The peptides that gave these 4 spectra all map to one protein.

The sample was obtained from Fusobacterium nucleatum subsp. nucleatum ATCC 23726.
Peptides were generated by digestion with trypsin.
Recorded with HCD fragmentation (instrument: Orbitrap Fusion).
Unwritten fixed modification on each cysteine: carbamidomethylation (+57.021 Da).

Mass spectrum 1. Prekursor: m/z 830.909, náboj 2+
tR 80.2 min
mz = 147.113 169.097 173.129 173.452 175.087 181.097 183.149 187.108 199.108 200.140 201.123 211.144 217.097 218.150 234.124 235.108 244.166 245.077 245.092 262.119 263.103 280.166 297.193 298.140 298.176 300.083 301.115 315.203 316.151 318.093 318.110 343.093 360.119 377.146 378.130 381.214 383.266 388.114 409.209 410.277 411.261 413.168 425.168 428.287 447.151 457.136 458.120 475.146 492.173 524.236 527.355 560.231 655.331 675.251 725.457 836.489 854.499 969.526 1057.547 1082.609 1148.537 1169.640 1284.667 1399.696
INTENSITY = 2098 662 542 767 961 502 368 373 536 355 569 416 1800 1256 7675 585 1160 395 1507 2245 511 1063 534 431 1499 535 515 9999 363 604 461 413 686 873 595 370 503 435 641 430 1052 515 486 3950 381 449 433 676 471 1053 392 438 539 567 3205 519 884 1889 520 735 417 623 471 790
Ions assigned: y1 147.11, internal PA 169.10, internal PT-H2O 181.10, internal LP-CO 183.15, internal PT 199.11, y2-H2O 200.14, y2-NH3 201.12, internal LP 211.14, y2 218.15, a2 234.12, internal FD-CO 235.11, internal DE 245.08, b2-NH3 245.09, b2 262.12, internal FD 263.10, y3-H2O 297.19, internal DSL-H2O 298.14, y3-NH3 298.18, internal DDS-H2O 300.08, y3 315.20, internal DSL 316.15, internal DDS 318.09, b3-NH3 360.12, b3 377.15, internal FDD 378.13, y4-H2O 410.28, y4-NH3 411.26, y4 428.29, b4-NH3 475.15, b4 492.17, y5 527.36, y7 725.46, y8-H2O 836.49, y8 854.50, y9 969.53, y10 1082.61, y11 1169.64, y12 1284.67, y13 1399.70
Candidate: NFDDSLDEPTVLPAK (confidence 99%)

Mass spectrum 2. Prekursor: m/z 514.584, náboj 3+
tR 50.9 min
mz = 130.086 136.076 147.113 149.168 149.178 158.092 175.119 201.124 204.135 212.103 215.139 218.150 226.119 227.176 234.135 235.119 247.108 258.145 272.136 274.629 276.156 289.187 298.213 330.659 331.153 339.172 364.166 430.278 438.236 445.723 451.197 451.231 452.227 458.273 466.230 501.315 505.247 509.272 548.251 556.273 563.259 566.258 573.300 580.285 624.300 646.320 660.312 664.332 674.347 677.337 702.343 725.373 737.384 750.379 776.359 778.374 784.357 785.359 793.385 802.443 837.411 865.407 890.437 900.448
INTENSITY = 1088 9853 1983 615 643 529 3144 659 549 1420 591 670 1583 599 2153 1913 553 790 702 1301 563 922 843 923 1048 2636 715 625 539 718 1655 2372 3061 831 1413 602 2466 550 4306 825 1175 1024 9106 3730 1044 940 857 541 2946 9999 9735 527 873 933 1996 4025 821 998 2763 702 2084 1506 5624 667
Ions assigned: Y immonium 136.08, y1-NH3 158.09, y1 175.12, internal SL 201.12, internal PQ 226.12, y2-NH3 272.14, y5-NH3++ 330.66, y5++ 339.17, a4 430.28, y3 452.23, b4 458.27, b5-NH3 556.27, y4-NH3 563.26, b5 573.30, y4 580.29, y5-NH3 660.31, a6 674.35, y5 677.34, b6 702.34, a7 837.41, b7 865.41
Candidate: RTSLDEYPQYNR (confidence 99%)

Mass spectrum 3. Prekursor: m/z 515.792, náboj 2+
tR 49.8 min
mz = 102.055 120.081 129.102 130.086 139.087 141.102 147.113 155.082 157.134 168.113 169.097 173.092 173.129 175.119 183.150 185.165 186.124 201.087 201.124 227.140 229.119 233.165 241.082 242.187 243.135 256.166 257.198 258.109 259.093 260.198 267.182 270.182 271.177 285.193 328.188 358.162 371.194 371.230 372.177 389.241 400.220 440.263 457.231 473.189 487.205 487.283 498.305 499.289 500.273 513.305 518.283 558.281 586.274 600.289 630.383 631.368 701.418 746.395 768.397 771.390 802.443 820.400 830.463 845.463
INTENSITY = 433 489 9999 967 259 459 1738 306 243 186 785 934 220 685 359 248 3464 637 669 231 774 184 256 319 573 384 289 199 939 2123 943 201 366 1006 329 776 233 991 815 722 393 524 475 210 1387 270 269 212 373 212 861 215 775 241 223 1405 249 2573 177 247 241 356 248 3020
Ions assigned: E immonium 102.06, y1-H2O 129.10, y1-NH3 130.09, y1 147.11, b2-H2O 168.11, b2-NH3 169.10, b2 186.12, internal DI-CO 201.12, internal DI 229.12, internal EE-H2O 241.08, y2-H2O 242.19, internal IE 243.14, a3 257.20, internal EE 259.09, y2 260.20, b3-H2O 267.18, b3 285.19, internal VDI 328.19, internal DIE 358.16, y3-H2O 371.23, internal IEE 372.18, y3 389.24, b4 400.22, internal VDIE 457.23, internal DIEE 487.21, y8++ 487.28, y4-H2O 500.27, b5 513.31, y4 518.28, y5 631.37, y6 746.40, b7 771.39, y7 845.46
Candidate: GKVDIEELK (confidence 99%)

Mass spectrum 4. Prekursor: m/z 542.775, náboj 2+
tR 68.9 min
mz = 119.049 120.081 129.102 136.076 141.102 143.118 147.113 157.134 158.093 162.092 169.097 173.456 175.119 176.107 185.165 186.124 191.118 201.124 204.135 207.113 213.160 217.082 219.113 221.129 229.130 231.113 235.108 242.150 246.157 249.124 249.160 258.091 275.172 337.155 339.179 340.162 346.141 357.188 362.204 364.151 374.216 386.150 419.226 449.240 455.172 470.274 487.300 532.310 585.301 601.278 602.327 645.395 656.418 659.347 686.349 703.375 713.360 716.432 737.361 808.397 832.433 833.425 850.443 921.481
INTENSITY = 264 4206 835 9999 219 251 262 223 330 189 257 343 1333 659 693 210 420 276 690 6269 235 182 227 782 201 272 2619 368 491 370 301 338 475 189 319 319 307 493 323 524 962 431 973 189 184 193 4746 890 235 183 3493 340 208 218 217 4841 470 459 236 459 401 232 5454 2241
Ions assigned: F immonium 120.08, Y immonium 136.08, y1-NH3 158.09, y1 175.12, internal AF-CO 191.12, a2 207.11, internal TD 217.08, internal AF 219.11, internal FT-CO 221.13, y2-NH3 229.13, internal FT-H2O 231.11, b2 235.11, internal IQ 242.15, y2 246.16, internal FT 249.12, internal FTD-H2O 346.14, y3-NH3 357.19, internal FTD 364.15, y3 374.22, y4-NH3 470.27, y4 487.30, y5-NH3 585.30, y5 602.33, y6-NH3 686.35, y6 703.38, y7-H2O 832.43, y7-NH3 833.43, y7 850.44, y8 921.48
Candidate: YAFTDIQAR (confidence 99%)
Probably co-isolated: LVKPCQSVAILGSAGK (3+, m/z 543.31): y1 147.11, y2 204.14, b2 213.16, y3 275.17, y4 362.20, y5 419.23, y6 532.31, y7 645.40, y8 716.43

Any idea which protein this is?
DNA gyrase subunit A (gyrA, D5RE79).

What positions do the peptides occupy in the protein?
NFDDSLDEPTVLPAK (144-158), GKVDIEELK (240-248), YAFTDIQAR (409-417), RTSLDEYPQYNR (719-730).

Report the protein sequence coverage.
Residue count: 45 covered of 811 total (6%).